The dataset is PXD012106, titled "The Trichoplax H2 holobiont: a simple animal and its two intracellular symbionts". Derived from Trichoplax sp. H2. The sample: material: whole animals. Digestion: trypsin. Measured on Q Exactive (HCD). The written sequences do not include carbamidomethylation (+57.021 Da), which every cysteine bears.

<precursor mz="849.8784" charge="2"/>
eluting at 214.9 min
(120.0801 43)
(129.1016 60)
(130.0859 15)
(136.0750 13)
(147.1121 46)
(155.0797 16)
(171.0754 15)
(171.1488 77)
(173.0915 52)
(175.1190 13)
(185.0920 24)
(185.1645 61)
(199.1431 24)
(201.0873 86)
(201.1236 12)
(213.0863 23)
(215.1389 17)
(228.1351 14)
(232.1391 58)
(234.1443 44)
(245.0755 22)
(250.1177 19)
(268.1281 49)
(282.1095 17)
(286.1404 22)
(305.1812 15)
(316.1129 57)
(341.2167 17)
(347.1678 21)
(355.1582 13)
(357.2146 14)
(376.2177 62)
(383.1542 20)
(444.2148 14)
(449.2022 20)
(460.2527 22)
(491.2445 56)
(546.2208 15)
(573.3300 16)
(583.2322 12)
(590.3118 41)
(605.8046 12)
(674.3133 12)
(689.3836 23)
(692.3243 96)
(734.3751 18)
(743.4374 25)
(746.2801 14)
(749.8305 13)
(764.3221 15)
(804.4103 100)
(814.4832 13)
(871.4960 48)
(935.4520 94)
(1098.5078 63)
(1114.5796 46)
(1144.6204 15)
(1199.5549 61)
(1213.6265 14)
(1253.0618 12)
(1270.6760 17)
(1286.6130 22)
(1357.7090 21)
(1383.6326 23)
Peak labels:
y1+ +K 147.11
y2+ +S 234.14
y3+ +A 305.18
y4+ +A 376.22
y5+ +D 491.24
y6+ +V 590.31
y7+ +V 689.38
y8+ +D 804.41
y9+ +M 935.45
y10+ +Y 1098.51
y11+ +T 1199.55
y13+ +PS 1383.63
y13++ 692.32
y14++ +D 749.83
b2+ +AE 201.09
b3+ +D 316.11
y1-H2O+ 129.10
y1-NH3+ 130.09
b6-H2O+ 583.23
a2+ 173.09
int VV-CO 171.15
int PS 185.09
int VV 199.14
int DP 213.09
int ED 245.08
int PST-H2O 268.13
int PST 286.14
int PSTY 449.20
imm Y 136.08
Top candidate: AEDPSTYMDVVDAASK
Estimated probability: 0.99
Alternatives: -
Modified residues: none; Chemical formula: C71H111N17O29S; Calculated mass: 1697.7454 Da; Error: -1.9 ppm; Matched intensity: 64%; Precursor neutral mass: 1697.742 Da; Residues whose order the peaks leave open: A1-E2, P4-S5